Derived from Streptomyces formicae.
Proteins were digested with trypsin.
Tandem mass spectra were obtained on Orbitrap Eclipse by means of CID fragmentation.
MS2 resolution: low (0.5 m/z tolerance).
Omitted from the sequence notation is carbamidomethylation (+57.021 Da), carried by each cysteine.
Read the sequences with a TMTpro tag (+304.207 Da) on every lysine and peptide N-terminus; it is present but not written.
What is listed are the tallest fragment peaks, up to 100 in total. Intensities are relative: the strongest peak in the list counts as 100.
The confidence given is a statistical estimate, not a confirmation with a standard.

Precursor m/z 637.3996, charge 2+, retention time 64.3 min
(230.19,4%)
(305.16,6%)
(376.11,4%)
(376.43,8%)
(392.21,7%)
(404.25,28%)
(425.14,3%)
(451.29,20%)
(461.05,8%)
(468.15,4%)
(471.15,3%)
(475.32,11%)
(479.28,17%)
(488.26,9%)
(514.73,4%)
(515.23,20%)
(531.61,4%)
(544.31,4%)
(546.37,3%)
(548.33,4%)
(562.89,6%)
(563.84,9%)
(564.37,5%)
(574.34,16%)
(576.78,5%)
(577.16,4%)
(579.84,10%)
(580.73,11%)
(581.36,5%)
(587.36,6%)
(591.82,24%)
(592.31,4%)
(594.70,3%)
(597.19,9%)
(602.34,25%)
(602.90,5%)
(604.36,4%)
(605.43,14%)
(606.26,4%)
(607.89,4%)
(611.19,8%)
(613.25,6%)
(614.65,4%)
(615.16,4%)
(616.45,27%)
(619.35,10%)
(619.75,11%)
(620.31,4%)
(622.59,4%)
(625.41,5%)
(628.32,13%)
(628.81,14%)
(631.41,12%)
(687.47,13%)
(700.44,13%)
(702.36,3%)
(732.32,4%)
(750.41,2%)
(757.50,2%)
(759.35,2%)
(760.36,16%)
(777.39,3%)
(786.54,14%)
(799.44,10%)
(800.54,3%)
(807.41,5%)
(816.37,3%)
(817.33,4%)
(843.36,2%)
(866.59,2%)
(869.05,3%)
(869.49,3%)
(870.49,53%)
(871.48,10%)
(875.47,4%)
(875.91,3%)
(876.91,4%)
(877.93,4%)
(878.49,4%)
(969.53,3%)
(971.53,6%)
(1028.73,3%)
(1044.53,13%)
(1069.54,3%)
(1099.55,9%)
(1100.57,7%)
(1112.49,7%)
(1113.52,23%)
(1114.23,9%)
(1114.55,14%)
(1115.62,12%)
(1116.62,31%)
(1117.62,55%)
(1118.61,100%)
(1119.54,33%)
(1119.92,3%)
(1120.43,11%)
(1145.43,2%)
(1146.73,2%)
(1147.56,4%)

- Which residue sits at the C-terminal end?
  Arginine (R).

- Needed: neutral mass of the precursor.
  1272.785 Da; that is (m/z − 1.00728) times 2.

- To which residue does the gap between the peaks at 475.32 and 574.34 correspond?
  The match is valine (V): gap 99.02, residue mass 99.07.

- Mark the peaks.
  488.26 is y5, 587.36 is y6, 700.44 is y7, 799.44 is y8, 870.49 is y9, 404.25 is b1, 475.32 is b2, 574.34 is b3, 687.47 is b4, 786.54 is b5, 971.53 is b7, 1028.73 is b8, 1099.55 is b9, 546.37 is a3, 628.32 is precursor-H2O^2, 800.54 is y8 isotope, 871.48 is y9 isotope, 1100.57 is b9 isotope

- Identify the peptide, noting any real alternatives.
  VAVLVGQGAR 99%

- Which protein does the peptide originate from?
  Pyruvate oxidase (KY5_7560c, A0A291QLY8), residues 211 to 220.

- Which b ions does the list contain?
  b1, b2, b3, b4, b5, b7, b8 and b9.